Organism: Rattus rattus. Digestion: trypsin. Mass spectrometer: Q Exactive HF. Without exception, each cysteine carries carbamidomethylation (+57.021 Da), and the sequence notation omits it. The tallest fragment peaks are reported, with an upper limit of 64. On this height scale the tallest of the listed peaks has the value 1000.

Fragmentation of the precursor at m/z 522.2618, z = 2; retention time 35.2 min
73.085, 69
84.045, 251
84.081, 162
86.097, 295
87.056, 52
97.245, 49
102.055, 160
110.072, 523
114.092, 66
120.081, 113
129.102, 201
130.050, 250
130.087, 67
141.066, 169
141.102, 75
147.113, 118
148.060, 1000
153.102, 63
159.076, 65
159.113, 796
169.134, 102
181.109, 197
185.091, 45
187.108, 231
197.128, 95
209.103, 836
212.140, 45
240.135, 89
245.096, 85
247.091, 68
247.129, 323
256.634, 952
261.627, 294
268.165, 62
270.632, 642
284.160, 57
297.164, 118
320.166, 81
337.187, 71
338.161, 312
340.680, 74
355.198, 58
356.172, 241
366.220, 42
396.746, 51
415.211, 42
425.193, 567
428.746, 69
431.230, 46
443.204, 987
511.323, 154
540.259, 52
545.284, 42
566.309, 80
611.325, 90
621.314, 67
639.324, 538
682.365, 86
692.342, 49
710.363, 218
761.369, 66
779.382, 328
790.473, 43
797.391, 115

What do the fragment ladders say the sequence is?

For precursor m/z 522.2618 and charge 2+: neutral mass 1042.509 Da.

b ladder (N-terminus first), start = proton (1.007):
b2 209.103: +208.096 = tentatively A + H, order unknown
b3 356.172: +147.069 = F
b4 443.204: +87.032 = S
b5 540.259: +97.055 = P
b6 639.324: +99.065 = V
b7 710.363: +71.039 = A
b8 797.391: +87.028 = S
(MH+ - H2O) less the final b ion: 228.11 = tentatively D + L/I, or E + V, order unknown

The steps fix {208.096}FSPVAS{228.11}, where a mass stands for residues that they leave open.

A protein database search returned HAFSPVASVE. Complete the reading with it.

208.096: HA, 208.096 by calculation
228.11: VE, 228.111 by calculation
Whole peptide: calculated 1042.508 Da, measured 1042.509.

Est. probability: 99%
Labelled peaks:
- 148.060: y1
- 247.129: y2
- 209.103: b2
- 356.172: b3
- 443.204: b4
- 540.259: b5
- 270.632: b5(2+)
- 639.324: b6
- 320.166: b6(2+)
- 710.363: b7
- 797.391: b8
- 130.050: y1-18
- 338.161: b3-18
- 425.193: b4-18
- 261.627: b5-18(2+)
- 621.314: b6-18
- 779.382: b8-18
- 181.109: a2
- 415.211: a4
- 682.365: a7
- 141.066: internal-AS-18
- 159.076: internal-AS
- 159.113: internal-SV-28
- 169.134: internal-PV-28
- 185.091: internal-SP
- 187.108: internal-SV
- 197.128: internal-PV
- 268.165: internal-PVA
- 284.160: internal-SPV
- 355.198: internal-SPVA
- 431.230: internal-FSPV
- 84.045: immonium E-18
- 102.055: immonium E
- 110.072: immonium H
- 120.081: immonium F